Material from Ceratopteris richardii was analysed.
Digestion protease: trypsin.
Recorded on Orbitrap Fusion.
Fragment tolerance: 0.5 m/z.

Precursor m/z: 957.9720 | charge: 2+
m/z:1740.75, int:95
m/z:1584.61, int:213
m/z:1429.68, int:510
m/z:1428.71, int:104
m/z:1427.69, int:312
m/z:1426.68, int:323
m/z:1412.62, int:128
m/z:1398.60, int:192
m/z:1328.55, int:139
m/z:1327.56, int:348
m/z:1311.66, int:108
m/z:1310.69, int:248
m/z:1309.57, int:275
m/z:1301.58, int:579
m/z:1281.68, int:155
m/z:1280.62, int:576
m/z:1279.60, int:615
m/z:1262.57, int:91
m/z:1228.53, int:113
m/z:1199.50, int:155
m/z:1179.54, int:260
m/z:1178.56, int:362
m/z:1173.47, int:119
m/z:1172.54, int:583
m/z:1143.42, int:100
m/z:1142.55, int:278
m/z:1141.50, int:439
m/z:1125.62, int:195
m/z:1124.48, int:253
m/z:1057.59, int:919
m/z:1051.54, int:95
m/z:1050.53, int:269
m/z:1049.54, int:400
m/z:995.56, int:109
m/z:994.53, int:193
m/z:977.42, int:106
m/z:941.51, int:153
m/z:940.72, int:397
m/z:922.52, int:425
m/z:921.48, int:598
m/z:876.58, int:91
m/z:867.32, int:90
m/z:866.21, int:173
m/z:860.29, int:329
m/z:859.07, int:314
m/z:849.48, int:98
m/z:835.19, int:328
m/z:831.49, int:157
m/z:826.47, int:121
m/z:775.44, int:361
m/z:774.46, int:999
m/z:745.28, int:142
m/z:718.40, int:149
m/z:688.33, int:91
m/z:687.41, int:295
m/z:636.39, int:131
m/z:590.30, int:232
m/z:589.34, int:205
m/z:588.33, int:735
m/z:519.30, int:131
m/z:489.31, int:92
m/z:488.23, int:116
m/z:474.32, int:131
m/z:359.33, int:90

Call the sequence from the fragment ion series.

Precursor neutral mass is 1913.929 Da (m/z 957.9720, charge state 2+).

Here is the y series, read from the C-terminus and starting from water plus a proton (19.018):
y? 359.33: +340.31 = a gap (residues unknown)
y? 474.32: +114.99 = D
y? 588.33: +114.01 = N
y? 687.41: +99.08 = V
y? 774.46: +87.05 = S
y? 921.48: +147.02 = F
y? 1049.54: +128.06 = K/Q
y? 1178.56: +129.02 = E
y? 1279.60: +101.04 = T
y? 1426.68: +147.08 = F
Taking the last y ion from MH+ leaves 488.26 = a gap (residues unknown)

b series, read from the N-terminus, beginning at a proton (1.007):
b? 636.39: +635.38 = a gap (residues unknown)
b? 994.53: +358.14 = a gap (residues unknown)
b? 1141.50: +146.97 = F
b? 1228.53: +87.03 = S
b? 1327.56: +99.03 = V
b? 1740.75: +413.19 = a gap (residues unknown)
Subtracting water and the last b ion from MH+: 156.18 = R

Given the precursor mass, the b ion at 1740.75 and the y ion at 359.33 break bonds that are 184.14 apart: a gap that could be A + L/I, or P + S

That gives <488.26>FTE(K/Q)FSVND<184.14>R; these steps do not settle the rest.

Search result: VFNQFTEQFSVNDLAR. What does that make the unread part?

VFNQ weighs 488.238, for the gap of 488.26.
LA weighs 184.121, for the gap of 184.14.
Calculated mass 1913.927 Da; observed 1913.929 Da.

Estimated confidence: confident
Peak annotations: {"774.46": "y7", "588.33": "y5", "1279.60": "y11", "921.48": "y8", "1280.62": "y11 M+1", "1141.50": "b9", "922.52": "y8 M+1", "1049.54": "y9", "1178.56": "y10", "775.44": "y7 M+1", "1327.56": "b11", "835.19": "y14++", "1426.68": "y12", "1427.69": "y12 M+1", "687.41": "y6", "1142.55": "b9 M+1", "1309.57": "b11-H2O", "1050.53": "y9 M+1", "1179.54": "y10 M+1", "1124.48": "b9-NH3", "1310.69": "b11-H2O M+1", "589.34": "y5 M+1", "1125.62": "b9-NH3 M+1", "994.53": "b8", "1328.55": "b11 M+1", "636.39": "b5", "474.32": "y4", "1228.53": "b10", "995.56": "b8 M+1", "977.42": "b8-NH3", "849.48": "b7-NH3", "1740.75": "b15", "1262.57": "y11-NH3", "688.33": "y6 M+1", "359.33": "y3"}